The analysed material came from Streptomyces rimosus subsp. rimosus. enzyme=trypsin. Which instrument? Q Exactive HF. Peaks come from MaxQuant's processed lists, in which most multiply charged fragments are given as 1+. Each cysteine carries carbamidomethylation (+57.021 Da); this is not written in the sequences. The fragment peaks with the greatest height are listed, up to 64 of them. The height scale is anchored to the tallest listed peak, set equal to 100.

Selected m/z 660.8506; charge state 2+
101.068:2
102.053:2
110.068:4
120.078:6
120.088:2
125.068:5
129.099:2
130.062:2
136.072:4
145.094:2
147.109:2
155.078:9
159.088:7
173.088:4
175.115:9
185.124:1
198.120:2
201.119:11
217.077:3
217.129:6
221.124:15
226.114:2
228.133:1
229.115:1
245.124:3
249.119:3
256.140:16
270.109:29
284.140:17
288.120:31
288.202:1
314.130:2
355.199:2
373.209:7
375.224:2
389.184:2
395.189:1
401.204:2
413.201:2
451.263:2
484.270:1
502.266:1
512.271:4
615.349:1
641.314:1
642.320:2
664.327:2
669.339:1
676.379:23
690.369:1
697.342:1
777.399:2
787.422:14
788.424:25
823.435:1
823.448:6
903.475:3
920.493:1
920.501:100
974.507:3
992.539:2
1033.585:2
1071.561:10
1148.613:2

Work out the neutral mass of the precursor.
First m/z − 1.00728, then × 2: 1319.687 Da.

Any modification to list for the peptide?
No modifications to list.

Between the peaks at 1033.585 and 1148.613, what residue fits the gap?
It works out to 115.028, which fits aspartate (D) (residue mass 115.027).

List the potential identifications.
ATDIPFPQYLR (prob. 0.99)

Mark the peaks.
288.20 → y2
451.26 → y3
676.38 → y5
823.45 → y6
920.50 → y7
1033.59 → y8
1148.61 → y9
288.12 → b3
401.20 → b4
903.48 → y7-17
270.11 → b3-18
373.21 → a4
389.18 → PQY internal
502.27 → PQYL internal

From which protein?
Penicillin-binding protein 4 (pbpE1, A0ABY3Z6U0), residues 117 to 127.